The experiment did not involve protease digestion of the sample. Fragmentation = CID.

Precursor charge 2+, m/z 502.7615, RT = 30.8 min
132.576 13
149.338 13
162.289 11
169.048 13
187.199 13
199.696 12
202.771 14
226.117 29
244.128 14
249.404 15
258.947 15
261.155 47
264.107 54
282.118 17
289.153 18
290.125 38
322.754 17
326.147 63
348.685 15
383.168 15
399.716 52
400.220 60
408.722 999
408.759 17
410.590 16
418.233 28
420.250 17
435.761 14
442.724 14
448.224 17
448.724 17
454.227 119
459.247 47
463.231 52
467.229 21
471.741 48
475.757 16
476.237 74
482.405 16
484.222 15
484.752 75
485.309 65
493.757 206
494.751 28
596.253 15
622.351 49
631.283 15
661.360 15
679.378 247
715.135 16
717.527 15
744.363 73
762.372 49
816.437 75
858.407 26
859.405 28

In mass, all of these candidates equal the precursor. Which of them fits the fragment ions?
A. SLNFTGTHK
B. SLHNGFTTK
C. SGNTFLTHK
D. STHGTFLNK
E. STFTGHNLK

Option D. Matching the b and y ions to the spectrum gives 2 for A, 2 for B, 2 for C, 11 for D and 5 for E.

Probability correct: 0.99
Fragment matches:
- y7^2, 408.722
- y6, 679.378
- p-18^2, 493.757
- y7, 816.437
- b7, 744.363
- b3, 326.147
- y7-18^2, 399.716
- y5, 622.351
- y2, 261.155
- y8^2, 459.247
- b8+i, 859.405
- b8, 858.407
- b4, 383.168
- y6-18, 661.360
- b6, 631.283
- y2-17, 244.128